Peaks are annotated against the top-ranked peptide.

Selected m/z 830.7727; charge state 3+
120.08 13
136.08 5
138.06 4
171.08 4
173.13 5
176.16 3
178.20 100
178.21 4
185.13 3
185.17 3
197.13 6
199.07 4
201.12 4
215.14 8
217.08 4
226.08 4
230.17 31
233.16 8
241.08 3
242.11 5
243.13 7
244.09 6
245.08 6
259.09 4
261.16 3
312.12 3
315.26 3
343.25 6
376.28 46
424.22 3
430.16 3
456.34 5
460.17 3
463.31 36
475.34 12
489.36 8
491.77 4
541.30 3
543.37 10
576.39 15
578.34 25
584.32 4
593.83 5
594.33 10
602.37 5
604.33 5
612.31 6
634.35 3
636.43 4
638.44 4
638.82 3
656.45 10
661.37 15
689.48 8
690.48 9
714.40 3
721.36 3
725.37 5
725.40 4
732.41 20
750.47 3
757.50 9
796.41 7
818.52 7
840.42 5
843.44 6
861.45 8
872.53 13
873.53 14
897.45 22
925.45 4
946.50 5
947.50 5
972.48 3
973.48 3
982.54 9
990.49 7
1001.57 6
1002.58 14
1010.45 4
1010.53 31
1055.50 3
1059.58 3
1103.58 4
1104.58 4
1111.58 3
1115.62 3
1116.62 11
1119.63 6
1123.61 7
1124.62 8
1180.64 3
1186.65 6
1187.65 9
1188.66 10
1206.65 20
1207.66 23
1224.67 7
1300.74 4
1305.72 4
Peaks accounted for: 376.28 y1; 463.31 y2; 578.34 y3; 725.37 y4; 796.41 y5; 925.45 y6; 261.16 b2; 612.31 b5; 725.40 b6; 840.42 b7; 897.45 b8; 1010.53 b9; 1123.61 b10; 1224.67 b11; 661.37 y4-CH4SO; 732.41 y5-CH4SO; 861.45 y6-CH4SO; 990.49 y7-CH4SO; 1103.58 y8-CH4SO; 1206.65 b11-H2O; 1305.72 b12-H2O; 233.16 a2; 584.32 a5; 982.54 a9; 120.08 imm. F; 230.17 cleaved tag; 1104.58 y8-CH4SO isotope; 1124.62 b10 isotope; 1207.66 b11-H2O isotope
Proposed peptide: FLVDHLDGILTVLEEAM[+15.9949]DSK[+229.1629], 0.99
PTMs: oxidation on M17 and a TMT 6/10/11-plex tag on K20
Chemical formula: C108[13C]4H181N24[15N]O36S
Monoisotopic mass: 2489.2926 Da
Error: +1.5 ppm
Bonds covered: 14 of 19
Protein: Ethanolamine-phosphate phospho-lyase (Etnppl, Q8BWU8)
Species: Mus musculus

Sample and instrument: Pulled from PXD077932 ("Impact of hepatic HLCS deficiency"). Sample: Mus musculus. Study of how liver-specific loss of the biotin ligase Hlcs, which removes all biotin-dependent carboxylation, changes the liver proteome. Livers of 24 h fasted Hlcs floxed mice injected with eGFP (control) or iCre virus were pooled in one TMT 10-plex set and fractionated into 24 fractions. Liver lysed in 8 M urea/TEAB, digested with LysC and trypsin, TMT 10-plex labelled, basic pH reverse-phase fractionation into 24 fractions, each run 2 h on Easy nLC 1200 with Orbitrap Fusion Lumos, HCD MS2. Conditions of this sample: run type: fraction series; material: liver; genotype: Hlcs floxed; time: 24 h fasted; tmt mix: eGFP-injected control and iCre-injected Hlcs liver knockout; fraction: 5. The digesting enzyme was trypsin. The peptide ions were fragmented by HCD; the mass spectrometer was Orbitrap Fusion Lumos.